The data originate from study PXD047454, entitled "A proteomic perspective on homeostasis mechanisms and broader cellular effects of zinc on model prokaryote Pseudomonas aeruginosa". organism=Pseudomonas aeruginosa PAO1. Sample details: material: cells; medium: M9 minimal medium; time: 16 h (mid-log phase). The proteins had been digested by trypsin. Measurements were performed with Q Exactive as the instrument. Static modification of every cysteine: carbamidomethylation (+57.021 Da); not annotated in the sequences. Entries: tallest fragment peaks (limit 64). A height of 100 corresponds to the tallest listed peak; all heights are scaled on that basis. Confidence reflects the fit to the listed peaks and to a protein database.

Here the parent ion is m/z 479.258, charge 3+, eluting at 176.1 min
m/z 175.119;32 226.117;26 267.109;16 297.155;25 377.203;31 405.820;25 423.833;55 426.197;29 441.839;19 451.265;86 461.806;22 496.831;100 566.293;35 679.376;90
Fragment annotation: 175.119 = y1, 226.117 = int PQ, 297.155 = int APQ, 426.197 = int PQAE, 451.265 = y3, 566.293 = y4, 679.376 = y5
Candidate: FAPQAEILDYLR [probable]
Mods: none | Intensity explained: 55% | Source protein: Probable flavin-binding monooxygenase (PA2097, Q9I218) | Location: 81-92 | Protein's organism: Pseudomonas aeruginosa | Observed mass: 1434.752 Da